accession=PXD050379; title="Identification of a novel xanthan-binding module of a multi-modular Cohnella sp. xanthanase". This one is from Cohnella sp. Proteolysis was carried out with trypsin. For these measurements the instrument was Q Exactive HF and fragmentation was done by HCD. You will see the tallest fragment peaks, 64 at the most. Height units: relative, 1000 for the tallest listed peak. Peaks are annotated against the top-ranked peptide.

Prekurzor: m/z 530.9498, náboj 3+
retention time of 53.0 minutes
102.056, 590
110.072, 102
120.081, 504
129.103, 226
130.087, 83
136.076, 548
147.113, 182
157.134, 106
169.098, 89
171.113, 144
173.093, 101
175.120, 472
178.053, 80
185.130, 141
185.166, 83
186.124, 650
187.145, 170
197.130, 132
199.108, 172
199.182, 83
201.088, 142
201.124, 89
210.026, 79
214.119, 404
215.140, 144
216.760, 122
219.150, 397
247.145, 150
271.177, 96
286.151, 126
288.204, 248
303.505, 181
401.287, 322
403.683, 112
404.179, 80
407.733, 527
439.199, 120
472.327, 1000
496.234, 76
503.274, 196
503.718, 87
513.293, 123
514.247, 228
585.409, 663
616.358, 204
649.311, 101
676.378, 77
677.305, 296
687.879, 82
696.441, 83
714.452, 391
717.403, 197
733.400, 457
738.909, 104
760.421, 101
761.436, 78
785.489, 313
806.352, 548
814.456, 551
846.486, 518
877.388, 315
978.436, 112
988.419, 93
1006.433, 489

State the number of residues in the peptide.
13 residues.

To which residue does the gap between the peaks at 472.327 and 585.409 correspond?
The separation is 113.082, consistent with leucine or isoleucine (L/I) at residue mass 113.084.

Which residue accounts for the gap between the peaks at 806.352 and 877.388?
Gap of 71.036 observed, consistent with residue mass 71.037 for alanine (A).

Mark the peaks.
- 102.056: a1
- 136.076: imm(Y)
- 157.134: int IA-CO
- 173.093: int EA-CO
- 175.120: y1
- 185.130: int IA
- 201.088: int EA
- 271.177: y2-NH3
- 286.151: b2
- 288.204: y2
- 401.287: y3
- 403.683: b6++
- 439.199: b7++
- 472.327: y4
- 496.234: b4-H2O
- 503.718: b8++
- 514.247: b4
- 585.409: y5
- 649.311: a5
- 677.305: b5
- 696.441: y6-H2O
- 714.452: y6
- 785.489: y7
- 806.352: b6
- 877.388: b7
- 978.436: a8
- 988.419: b8-H2O
- 1006.433: b8

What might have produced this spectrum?
ERPMYEAEIALLR (confident)

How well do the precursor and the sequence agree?
The m/z should be 530.9485 in theory, so the error is +2.5 ppm.

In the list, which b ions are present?
b2, b4, b5, b6, b7 and b8.

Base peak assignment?
The peak at m/z 472.327 comes from y4, that is, the last 4 residues (ALLR), charge 1+.